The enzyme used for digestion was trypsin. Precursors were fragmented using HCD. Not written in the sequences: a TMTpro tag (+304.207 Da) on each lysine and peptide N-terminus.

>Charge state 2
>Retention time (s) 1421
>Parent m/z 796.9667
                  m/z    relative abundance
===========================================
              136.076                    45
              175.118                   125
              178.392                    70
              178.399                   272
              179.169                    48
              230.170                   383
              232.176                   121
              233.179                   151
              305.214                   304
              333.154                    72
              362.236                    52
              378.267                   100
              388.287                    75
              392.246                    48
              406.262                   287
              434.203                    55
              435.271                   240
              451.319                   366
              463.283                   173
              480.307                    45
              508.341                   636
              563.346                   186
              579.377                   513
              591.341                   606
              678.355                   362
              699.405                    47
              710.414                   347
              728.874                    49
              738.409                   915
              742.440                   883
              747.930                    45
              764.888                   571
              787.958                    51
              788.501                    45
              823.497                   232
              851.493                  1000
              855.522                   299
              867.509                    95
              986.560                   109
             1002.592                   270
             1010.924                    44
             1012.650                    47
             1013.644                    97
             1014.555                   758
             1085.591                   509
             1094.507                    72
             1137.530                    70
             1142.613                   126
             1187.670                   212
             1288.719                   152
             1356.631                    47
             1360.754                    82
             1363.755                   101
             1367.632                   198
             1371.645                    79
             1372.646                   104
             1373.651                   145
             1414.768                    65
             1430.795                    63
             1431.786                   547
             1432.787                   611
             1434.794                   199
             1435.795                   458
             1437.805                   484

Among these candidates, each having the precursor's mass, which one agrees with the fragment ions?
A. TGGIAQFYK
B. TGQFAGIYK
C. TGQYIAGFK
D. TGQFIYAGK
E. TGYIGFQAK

TGQFIYAGK, listed as D.

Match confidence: very high, 99%
Interpreted peaks: y1 (451.319), y2 (508.341), y3 (579.377), y4 (742.440), y5 (855.522), y6 (1002.592), y8 (1187.670), b1 (406.262), b2 (463.283), b3 (591.341), b4 (738.409), b5 (851.493), b6 (1014.555), b7 (1085.591), b8 (1142.613), a1 (378.267), a3 (563.346), a4 (710.414), a5 (823.497), a6 (986.560), p-H2O++ (787.958), GQF internal (333.154), Imm-Y (136.076), tag ion (305.214)